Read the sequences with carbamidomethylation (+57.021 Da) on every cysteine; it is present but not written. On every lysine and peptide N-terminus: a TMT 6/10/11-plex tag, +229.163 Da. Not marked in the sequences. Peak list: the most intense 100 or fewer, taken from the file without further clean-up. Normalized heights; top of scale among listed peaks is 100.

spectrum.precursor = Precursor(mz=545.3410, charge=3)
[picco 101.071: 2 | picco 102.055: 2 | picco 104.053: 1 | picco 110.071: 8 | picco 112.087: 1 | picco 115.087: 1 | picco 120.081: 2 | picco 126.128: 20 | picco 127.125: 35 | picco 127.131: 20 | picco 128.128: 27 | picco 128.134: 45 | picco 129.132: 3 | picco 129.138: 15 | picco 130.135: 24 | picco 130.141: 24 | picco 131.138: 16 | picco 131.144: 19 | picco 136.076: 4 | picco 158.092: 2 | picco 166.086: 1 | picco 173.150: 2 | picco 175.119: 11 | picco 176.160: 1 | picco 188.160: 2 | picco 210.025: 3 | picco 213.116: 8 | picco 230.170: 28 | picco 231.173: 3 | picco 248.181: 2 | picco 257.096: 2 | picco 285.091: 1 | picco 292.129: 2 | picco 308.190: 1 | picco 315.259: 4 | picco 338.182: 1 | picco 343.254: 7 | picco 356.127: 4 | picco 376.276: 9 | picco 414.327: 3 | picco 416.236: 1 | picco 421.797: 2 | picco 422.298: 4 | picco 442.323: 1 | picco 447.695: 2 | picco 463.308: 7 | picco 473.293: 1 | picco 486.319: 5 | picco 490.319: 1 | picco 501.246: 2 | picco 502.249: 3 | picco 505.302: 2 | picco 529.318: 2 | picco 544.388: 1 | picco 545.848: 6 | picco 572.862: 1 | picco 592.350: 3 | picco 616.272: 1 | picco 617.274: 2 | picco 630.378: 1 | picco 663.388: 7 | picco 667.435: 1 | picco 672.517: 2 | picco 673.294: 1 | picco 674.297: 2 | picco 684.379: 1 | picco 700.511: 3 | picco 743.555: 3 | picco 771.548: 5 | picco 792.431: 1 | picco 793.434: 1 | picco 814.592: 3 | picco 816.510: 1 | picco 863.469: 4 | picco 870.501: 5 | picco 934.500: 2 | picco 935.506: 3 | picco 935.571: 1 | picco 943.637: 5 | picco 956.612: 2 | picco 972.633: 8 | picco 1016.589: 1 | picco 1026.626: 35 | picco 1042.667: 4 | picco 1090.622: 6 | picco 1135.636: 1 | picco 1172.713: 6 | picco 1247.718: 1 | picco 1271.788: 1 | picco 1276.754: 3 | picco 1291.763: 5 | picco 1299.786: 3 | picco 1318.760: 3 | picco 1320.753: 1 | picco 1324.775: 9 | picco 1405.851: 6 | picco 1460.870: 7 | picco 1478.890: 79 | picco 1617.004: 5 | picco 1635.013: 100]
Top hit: LKAAEAESK - 90%
Modifications: only the fixed ones; Calculated monoisotopic mass: 1633.0019 Da; Error: -0.4 ppm; Intensity explained: 47%; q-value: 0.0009; Precursor neutral mass: 1633.001 Da
Fragment annotation:
376.276	y1
463.308	y2
592.350	y3
663.388	y4
792.431	y5
863.469	y6
934.500	y7
1291.763	y8
343.254	b1
700.511	b2
771.548	b3
421.797	b4^2
486.319	b5^2
1042.667	b6
315.259	a1
672.517	a2
743.555	a3
102.055	imm(E)
230.170	whole tag
126.128	reporter
127.125	reporter
127.131	reporter
128.128	reporter
128.134	reporter
129.132	reporter
129.138	reporter
130.135	reporter
130.141	reporter
131.138	reporter
131.144	reporter
231.173	whole tag iso1
793.434	y5 iso1

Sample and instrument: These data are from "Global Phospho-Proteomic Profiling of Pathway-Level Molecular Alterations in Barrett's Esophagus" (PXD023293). The sample derives from Homo sapiens. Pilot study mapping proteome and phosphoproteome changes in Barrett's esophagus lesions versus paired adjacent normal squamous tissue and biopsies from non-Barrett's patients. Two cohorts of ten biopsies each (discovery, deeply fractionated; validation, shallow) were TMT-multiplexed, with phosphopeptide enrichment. Conditions of this sample: material: esophageal biopsy; multiplexed: Barrett's esophagus, paired adjacent normal and non-Barrett's control biopsies. The digestion used trypsin. Acquired on Q Exactive HF-X. These are deconvoluted peaks, so an ion of higher charge, the precursor included, can appear at its 1+ m/z.